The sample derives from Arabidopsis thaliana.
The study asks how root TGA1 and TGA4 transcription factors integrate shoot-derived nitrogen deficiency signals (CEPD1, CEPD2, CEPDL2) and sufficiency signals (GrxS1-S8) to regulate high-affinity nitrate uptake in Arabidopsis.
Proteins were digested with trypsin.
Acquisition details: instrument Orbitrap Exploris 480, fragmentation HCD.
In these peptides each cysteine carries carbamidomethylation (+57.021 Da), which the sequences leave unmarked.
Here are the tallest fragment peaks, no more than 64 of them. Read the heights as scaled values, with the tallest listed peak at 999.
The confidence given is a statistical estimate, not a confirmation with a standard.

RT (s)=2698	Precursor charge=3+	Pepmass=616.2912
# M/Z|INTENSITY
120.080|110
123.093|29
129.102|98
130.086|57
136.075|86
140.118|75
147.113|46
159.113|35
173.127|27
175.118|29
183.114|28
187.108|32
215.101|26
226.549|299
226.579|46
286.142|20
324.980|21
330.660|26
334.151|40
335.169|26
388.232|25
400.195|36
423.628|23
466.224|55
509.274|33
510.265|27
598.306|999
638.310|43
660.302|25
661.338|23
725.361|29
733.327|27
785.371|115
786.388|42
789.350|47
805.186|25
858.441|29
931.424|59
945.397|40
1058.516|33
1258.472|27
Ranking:
#1 GRGEPYESSVFEAAGYK [strong, 90%]
Mods: none
Elemental formula: C82H119N21O28
Monoisotopic mass: 1845.8533 Da
Precursor mass error: -0.9 ppm
Matched intensity: 27%
Cleavages seen: 7 of 16
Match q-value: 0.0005
Stretches of unproven order: G1-E4, P5-Y6, S8-V10, A13-Y16
Peak annotations: 120.08 -> immonium F, 129.10 -> y1-H2O, 130.09 -> y1-NH3, 136.08 -> immonium Y, 147.11 -> y1, 330.66 -> b6(2+), 400.20 -> b4, 509.27 -> y5, 638.31 -> y6, 660.30 -> b6, 785.37 -> y7, 789.35 -> b7, 945.40 -> b9-H2O, 1058.52 -> y10